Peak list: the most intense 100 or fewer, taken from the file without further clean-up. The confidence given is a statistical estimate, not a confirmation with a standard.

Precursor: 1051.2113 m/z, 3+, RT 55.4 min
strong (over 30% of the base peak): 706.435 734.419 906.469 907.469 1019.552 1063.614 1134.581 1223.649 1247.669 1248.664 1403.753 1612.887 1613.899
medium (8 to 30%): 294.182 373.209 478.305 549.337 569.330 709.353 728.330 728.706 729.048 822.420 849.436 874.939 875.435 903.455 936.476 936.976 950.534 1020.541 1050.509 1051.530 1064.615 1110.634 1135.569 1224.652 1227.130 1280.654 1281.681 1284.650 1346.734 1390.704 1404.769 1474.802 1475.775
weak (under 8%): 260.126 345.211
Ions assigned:
ion	m/z
y2	294.182
y4	478.305
y5	549.337
y7	734.419
y8	849.436
y9	906.469
y10	1019.552
y11	1134.581
y12	1247.669
y13	1346.734
y14	1403.753
y15	1474.802
y19++	936.476
b5	569.330
b9	950.534
b10	1063.614
b11	1223.649
b12	1280.654
b17++	874.939
b18++	903.455
b14-NH3++	709.353
b17++ isotope	875.435
y9 isotope	907.469
y19++ isotope	936.976
b10 isotope	1064.615
b11 isotope	1224.652
y12 isotope	1248.664
First choice: KLPTEGPQVIC(cam)GPGENAGVIDIGDGQAAIFK
Estimated probability: 99%
PTMs: carbamidomethylation on C11
Elemental formula: C138H223N37O45S
Theoretical neutral mass: 3150.6019 Da
Error: +3.2 ppm
Bond coverage: 17 of 30
Observed mass: 3150.612 Da
Order not fixed by the main ion series: K1-E5, G6-V9, P13-N16, G25-Q26, A28-I29, F30-K31

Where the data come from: Bead-beating extraction, short SDS-PAGE band, reduction and alkylation, trypsin digestion; nanoLC on C18, 60 min gradient, Q Exactive HF data-dependent top20. Experimental condition: organism: biofilm bacterial community (Sphingomonas, Caulobacter, Acidovorax); material: biofilm scraped from pool wall; setting: storage pool for radioactive materials in a nuclear facility. Protein cleavage by trypsin. MS used: Q Exactive HF.